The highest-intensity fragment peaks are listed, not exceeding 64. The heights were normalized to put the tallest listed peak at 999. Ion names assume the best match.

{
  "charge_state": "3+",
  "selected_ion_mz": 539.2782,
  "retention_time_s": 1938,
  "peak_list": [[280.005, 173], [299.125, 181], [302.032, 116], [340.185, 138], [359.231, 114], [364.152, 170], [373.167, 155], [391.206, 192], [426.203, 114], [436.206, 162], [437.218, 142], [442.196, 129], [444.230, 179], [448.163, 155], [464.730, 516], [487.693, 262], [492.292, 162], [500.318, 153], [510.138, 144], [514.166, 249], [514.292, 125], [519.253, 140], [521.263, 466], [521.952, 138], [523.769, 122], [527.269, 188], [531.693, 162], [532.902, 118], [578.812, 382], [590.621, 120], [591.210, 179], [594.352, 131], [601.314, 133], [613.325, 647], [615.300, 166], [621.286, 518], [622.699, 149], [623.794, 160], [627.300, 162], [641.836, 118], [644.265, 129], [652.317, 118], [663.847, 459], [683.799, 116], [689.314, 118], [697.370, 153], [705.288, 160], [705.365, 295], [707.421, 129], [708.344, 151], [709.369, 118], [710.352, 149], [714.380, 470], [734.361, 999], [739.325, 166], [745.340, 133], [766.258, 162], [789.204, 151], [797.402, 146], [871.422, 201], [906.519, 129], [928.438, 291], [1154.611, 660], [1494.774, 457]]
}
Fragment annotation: 621.286 y6, 734.361 y7, 871.422 y8, 436.206 y8²⁺, 928.438 y9, 464.730 y9²⁺, 521.263 y10²⁺, 1154.611 y11, 613.325 y12²⁺, 663.847 y13²⁺, 714.380 y14²⁺, 705.365 y14-H2O²⁺, 373.167 b4-H2O
Putative peptide: STTTALIGHLC(cam)ASAGR, probability 0.99
Molecular formula: C66H114N22O23S
Calculated mass: 1614.8148 Da
Backbone bonds with an ion: 9 of 15
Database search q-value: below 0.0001
Protein: UDP-N-acetylmuramoylalanine--D-glutamate ligase (murD, B8H096)
Residues: 128-143
Taxon: Caulobacter vibrioides
Order not shown by the fragments: S1-T2, C11-R16

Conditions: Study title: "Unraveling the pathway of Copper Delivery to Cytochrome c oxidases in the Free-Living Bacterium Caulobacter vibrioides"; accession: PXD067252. Species of origin: Caulobacter vibrioides NA1000. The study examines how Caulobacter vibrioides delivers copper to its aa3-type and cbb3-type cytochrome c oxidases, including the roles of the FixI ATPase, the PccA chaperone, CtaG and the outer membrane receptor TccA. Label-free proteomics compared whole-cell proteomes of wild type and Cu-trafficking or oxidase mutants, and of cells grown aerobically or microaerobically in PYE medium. Sample details: strain: NA1000; material: whole cells. Digestion enzyme: trypsin. Acquisition was done on timsTOF Pro.